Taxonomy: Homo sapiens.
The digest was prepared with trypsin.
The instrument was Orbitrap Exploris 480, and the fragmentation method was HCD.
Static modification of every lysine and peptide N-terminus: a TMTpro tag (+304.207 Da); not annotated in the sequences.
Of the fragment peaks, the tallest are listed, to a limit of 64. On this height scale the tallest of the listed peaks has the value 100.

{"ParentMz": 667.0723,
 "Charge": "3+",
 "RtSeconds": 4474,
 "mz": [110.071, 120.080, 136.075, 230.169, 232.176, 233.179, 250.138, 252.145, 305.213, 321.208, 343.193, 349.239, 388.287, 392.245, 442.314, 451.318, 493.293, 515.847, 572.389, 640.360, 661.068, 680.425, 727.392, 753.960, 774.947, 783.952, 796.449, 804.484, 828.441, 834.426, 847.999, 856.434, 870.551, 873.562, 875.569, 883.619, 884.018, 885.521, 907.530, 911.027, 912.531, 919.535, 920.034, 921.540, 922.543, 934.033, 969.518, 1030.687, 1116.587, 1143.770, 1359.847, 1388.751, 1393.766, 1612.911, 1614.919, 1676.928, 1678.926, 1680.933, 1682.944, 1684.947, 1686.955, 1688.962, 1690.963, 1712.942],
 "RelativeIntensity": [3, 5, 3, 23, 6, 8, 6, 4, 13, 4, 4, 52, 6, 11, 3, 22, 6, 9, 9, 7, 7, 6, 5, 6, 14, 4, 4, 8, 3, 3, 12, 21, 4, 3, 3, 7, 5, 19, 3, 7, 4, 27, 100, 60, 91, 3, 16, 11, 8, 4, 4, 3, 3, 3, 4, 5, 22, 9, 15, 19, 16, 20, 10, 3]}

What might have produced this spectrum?
STFSEIFKK (99%)

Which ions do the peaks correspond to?
- y1+, 451.318
- b5+, 856.434
- b6+, 969.518
- b8++, 774.947
- whole tag, 305.213
- b1+, 392.245
- y3+, 1030.687
- y3++, 515.847
- y4++, 572.389
- b7+, 1116.587
- y8++, 804.484
- b3+, 640.360
- y2+, 883.619
- precursor-H2O+++, 661.068
- b2+, 493.293
- y6++, 680.425
- y7++, 753.960
- b4+, 727.392
- immonium F, 120.080
- y4+, 1143.770
- y6+, 1359.847
- y2++, 442.314
- a5+, 828.441

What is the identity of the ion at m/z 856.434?
m/z 856.434 = b5+; the first 5 residues (STFSE), charge 1+.